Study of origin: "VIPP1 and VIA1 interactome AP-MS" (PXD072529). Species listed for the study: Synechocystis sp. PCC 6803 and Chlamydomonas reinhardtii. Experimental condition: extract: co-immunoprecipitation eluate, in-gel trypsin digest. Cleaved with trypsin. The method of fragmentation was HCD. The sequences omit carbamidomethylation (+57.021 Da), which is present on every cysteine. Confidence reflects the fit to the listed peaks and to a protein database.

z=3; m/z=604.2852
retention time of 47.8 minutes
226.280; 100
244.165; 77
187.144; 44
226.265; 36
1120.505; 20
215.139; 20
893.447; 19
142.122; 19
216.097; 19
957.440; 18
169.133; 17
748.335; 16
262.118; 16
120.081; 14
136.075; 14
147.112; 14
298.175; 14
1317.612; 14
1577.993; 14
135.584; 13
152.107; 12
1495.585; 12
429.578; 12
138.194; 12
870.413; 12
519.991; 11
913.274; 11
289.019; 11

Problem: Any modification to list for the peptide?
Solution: Yes. Mods: oxidation on M10.

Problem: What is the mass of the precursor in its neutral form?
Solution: That works out to 1809.834 Da: (m/z − 1.00728) × 3.

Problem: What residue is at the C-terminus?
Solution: Lysine, K.

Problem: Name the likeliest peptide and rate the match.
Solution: LTTNFNYSNM[Oxidation]HEVPK, 99%

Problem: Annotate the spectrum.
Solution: {"imm(F)": 120.081, "imm(Y)": 136.075, "y_1": 147.112, "a_2": 187.144, "b_2": 215.139, "int. TN": 216.097, "y_2": 244.165, "int. NF": 262.118, "b_3-H2O": 298.175, "y_12(2+)": 748.335, "y_7": 870.413, "y_8-CH4SO": 893.447, "y_8": 957.440, "y_9": 1120.505, "y_11-CH4SO": 1317.612}

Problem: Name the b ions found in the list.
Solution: b2.

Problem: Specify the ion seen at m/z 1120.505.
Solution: At m/z 1120.505 the ion is y_9, which denotes the last 9 residues (YSNMHEVPK), charge 1+.